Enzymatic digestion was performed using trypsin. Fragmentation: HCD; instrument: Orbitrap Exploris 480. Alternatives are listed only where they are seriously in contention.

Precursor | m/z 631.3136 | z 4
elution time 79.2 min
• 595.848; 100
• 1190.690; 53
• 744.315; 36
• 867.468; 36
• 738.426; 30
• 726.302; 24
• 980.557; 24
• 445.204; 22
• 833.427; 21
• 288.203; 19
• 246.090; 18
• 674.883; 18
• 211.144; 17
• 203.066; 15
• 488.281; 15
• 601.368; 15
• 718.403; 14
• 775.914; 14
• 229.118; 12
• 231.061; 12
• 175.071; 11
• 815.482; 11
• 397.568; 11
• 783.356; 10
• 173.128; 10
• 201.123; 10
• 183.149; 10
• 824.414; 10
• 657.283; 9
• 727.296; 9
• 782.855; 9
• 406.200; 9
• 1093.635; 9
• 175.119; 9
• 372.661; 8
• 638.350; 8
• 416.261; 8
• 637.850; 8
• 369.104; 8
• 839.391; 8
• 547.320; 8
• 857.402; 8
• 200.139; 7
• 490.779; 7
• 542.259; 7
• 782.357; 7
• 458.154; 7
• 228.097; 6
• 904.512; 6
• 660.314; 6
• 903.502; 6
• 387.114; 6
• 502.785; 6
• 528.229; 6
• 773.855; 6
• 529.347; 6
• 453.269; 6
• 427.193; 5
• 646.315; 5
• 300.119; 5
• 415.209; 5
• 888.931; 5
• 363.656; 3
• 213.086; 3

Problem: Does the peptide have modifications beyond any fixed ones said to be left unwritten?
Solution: No modification to report.

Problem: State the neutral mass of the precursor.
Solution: It comes to 2521.225 Da, via (m/z − 1.00728) × 4.

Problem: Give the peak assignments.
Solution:
  175.119 y1
  288.203 y2
  488.281 y4
  601.368 y5
  738.426 y6
  867.468 y7
  980.557 y8
  490.779 y8^2+
  1093.635 y9
  547.320 y9^2+
  1190.690 y10
  595.848 y10^2+
  397.568 y10^3+
  674.883 y12^2+
  718.403 y13^2+
  775.914 y14^2+
  833.427 y15^2+
  203.066 b2
  445.204 b4
  542.259 b5
  657.283 b6
  744.315 b7
  372.661 b7^2+
  857.402 b8
  824.414 y15-H2O^2+
  427.193 b4-H2O
  726.302 b7-H2O
  727.296 b7-NH3
  363.656 b7-H2O^2+
  839.391 b8-H2O
  175.071 a2
  173.128 internal SI-CO
  183.149 internal PL-CO
  201.123 internal SI
  211.144 internal PL
  213.086 internal PD
  229.118 internal ID
  231.061 internal DD
  300.119 internal PDS
  453.269 internal PLIE
  528.229 internal PDSID

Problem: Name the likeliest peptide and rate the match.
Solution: SDKNPDSIDDSSAPLIEHLAELR
Probability correct: 99%
Lower-ranked matches: none close

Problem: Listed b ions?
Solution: b2, b4, b5, b6, b7 and b8.